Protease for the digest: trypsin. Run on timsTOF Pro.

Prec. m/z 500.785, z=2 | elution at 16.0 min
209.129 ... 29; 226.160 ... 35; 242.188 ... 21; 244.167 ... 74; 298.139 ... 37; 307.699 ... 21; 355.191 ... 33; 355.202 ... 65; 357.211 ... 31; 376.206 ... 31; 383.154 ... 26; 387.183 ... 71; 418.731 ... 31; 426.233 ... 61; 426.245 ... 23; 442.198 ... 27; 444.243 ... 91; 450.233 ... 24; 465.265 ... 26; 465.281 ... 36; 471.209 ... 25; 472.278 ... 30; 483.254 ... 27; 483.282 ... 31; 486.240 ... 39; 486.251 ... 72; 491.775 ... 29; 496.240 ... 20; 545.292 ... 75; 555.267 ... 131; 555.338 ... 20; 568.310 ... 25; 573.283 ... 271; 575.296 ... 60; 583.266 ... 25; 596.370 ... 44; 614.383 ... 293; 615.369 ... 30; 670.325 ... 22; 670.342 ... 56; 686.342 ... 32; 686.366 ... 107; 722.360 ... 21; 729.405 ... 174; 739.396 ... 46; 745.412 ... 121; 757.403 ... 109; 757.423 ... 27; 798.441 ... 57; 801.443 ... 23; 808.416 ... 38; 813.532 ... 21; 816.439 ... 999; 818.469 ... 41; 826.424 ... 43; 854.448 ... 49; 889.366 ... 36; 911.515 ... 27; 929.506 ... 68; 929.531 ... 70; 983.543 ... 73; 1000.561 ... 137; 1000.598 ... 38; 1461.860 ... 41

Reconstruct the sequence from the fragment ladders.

Converting the precursor at m/z 500.785 (2+) to neutral mass gives 999.555 Da.

y ions, from the C-terminus, starting at water plus a proton (19.018):
y2 244.167: +225.149 = a mass that would fit K + P
y? 614.383: +370.216 = a stretch that the mass alone does not identify
y? 729.405: +115.022 = D
y? 816.439: +87.034 = S
y? 929.531: +113.092 = L/I
Beyond the last y ion, up to the whole peptide (MH+): 71.03 = A

b ions: N-terminus first, starting mass one proton (1.007):
b? 387.183: +386.176 = a stretch that the mass alone does not identify
b? 757.403: +370.220 = a stretch that the mass alone does not identify
b? 854.448: +97.045 = P
From the last b ion up to MH+ less water: 128.10 = K

Result: ALSD{370.220}PK, incomplete where a mass is shown. Leu and Ile weigh the same, so both are written L.

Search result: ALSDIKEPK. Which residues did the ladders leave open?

370.220 Da is IKE, whose residues add up to 370.222.
Total: 999.560 Da calculated, 999.555 Da from the precursor.

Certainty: 0.99
Assignments: y2 (244.167) | y5^2 (307.699) | y3-18 (355.202) | internal DIK (357.211) | b4 (387.183) | b8-18^2 (418.731) | internal SDIK (444.243) | y8^2 (465.265) | y4-18 (483.282) | internal DIKE (486.251) | parent-18^2 (491.775) | y5-18 (596.370) | y5 (614.383) | y6 (729.405) | b7-18 (739.396) | b7 (757.403) | y7-18 (798.441) | y7 (816.439) | b8 (854.448) | y8-18 (911.515) | y8 (929.531) | parent (1000.561)